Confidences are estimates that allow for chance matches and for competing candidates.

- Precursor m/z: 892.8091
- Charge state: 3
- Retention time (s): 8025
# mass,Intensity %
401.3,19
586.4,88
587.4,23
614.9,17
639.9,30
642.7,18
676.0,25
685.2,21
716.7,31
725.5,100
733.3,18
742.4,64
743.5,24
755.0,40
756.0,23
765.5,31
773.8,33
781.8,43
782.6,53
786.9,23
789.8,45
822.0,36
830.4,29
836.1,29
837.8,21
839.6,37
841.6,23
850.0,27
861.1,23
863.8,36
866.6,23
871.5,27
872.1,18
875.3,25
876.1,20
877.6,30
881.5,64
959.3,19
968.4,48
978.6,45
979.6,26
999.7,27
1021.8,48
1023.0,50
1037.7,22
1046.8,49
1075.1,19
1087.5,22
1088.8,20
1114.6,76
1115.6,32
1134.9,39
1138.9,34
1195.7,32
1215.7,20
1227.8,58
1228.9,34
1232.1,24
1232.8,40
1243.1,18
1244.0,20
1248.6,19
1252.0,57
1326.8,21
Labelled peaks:
401.3,y3
586.4,y5
742.4,y7
871.5,y8
999.7,y9
1114.6,y10
1227.8,y11
1326.8,y12
850.0,y15++
1232.1,y19++
822.0,y19+++
978.6,b6
676.0,b9++
725.5,b10++
781.8,b11++
839.6,b12++
968.4,b14++
1138.9,b18++
1252.0,b20++
587.4,y5 M+1
743.5,y7 M+1
979.6,b6 M+1
1115.6,y10 M+1
1228.9,y11 M+1
Proposed peptide: NVYEK(+229.16)DPFQVLDQEGVGQLIR
Match confidence: 99%
Alternatives: -
PTMs: a TMT 6/10/11-plex tag on K5 | Chemical formula: C117[13C]4H191N30[15N]O37 | Mass error: -2.5 ppm | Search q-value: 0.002 | Protein: Pyruvate, phosphate dikinase (PPDK, A0SNX6) | Taxon: Paratrimastix pyriformis

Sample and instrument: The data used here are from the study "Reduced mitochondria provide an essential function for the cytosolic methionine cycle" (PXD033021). Origin (species): Paratrimastix pyriformis. Recorded for this sample: material: cells; tmt channels: differential centrifugation subcellular fractions (LOPIT). The digest was prepared with trypsin. Which instrument and fragmentation? Orbitrap Fusion and CID. The fragment scans are low resolution (about ±0.5 m/z).